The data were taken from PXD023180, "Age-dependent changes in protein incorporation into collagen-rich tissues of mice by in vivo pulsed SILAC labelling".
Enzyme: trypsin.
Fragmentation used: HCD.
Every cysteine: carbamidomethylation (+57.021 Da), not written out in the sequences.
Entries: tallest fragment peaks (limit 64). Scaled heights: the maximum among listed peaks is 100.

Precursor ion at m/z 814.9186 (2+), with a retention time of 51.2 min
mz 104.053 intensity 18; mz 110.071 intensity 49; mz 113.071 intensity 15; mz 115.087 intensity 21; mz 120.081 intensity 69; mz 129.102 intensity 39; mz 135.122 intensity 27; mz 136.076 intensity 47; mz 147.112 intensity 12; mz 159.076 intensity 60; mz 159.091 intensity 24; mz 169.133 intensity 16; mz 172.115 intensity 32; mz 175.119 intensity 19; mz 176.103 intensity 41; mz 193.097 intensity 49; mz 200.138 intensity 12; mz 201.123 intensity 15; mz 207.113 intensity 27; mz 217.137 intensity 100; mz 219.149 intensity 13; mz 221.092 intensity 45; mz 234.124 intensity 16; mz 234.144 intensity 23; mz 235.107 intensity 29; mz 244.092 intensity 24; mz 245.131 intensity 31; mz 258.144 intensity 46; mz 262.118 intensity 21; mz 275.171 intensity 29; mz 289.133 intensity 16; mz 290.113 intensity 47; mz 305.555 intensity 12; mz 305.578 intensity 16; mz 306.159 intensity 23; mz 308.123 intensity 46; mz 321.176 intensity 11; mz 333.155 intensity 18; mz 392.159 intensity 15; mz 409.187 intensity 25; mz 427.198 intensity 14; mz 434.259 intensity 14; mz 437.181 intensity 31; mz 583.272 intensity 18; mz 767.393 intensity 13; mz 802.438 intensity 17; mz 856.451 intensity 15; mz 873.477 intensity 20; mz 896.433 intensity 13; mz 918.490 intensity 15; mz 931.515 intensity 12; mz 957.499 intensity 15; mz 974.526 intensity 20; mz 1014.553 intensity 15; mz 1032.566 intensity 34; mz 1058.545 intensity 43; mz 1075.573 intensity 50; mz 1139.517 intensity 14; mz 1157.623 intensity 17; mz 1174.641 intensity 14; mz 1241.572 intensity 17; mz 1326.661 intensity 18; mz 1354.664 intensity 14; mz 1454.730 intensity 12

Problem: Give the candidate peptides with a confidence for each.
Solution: GYSFVTTAEREIVR[+0.9840]
ID confidence: good, 90%

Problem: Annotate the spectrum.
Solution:
176.103	y1
275.171	y2
802.438	y6
873.477	y7
974.526	y8
1075.573	y9
1174.641	y10
221.092	b2
308.123	b3
1241.572	b11
1354.664	b12
159.076	y1-NH3
258.144	y2-NH3
856.451	y7-NH3
957.499	y8-NH3
1058.545	y9-NH3
1157.623	y10-NH3
290.113	b3-H2O
437.181	b4-H2O
193.097	a2
1326.661	a12
201.123	internal-VT
207.113	internal-SF-CO
235.107	internal-SF
120.081	immonium F
136.076	immonium Y

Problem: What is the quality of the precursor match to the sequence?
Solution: From the calculated m/z, 814.9176, an error of +1.3 ppm follows.

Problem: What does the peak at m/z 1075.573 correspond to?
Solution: At m/z 1075.573: y9, corresponding to the last 9 residues (TTAEREIVR), charge 1+.

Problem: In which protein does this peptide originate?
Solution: Actin, alpha skeletal muscle (Acta1, P68134), residues 199 to 212 (not unique: other genes encoding it, 4).